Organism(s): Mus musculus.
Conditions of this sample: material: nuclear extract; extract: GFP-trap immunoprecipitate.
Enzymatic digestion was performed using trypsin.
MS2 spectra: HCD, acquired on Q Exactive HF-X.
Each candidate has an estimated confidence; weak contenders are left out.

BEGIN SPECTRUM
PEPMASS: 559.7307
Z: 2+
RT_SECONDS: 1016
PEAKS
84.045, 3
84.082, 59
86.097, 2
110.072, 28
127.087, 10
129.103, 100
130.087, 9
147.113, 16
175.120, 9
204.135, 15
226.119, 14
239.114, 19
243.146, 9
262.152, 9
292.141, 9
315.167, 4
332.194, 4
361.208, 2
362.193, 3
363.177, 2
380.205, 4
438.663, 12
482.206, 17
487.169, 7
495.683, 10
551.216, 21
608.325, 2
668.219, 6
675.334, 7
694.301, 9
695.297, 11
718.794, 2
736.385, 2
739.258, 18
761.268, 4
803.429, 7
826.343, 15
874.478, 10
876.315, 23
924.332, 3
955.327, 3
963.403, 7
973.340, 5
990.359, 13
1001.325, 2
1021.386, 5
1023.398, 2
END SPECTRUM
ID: KNHACE(-18.01)M(+15.99)CGK - 0.85
Molecular formula: C43H71N15O14S3
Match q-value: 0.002
Annotated peaks:
* 147.113 = y1 +K
* 204.135 = y2 +G
* 668.219 = y6
* 739.258 = y7 +A
* 876.315 = y8 +H
* 438.663 = y8^2
* 990.359 = y9 +N
* 495.683 = y9^2
* 243.146 = b2 +KN
* 380.205 = b3 +H
* 129.103 = y1-18
* 130.087 = y1-17
* 973.340 = y9-17
* 487.169 = y9-17^2
* 226.119 = b2-17
* 362.193 = b3-18
* 363.177 = b3-17
* 955.327 = b9-17
* 551.216 = prec-17^2
* 84.082 = imm(K-17)
* 110.072 = imm(H)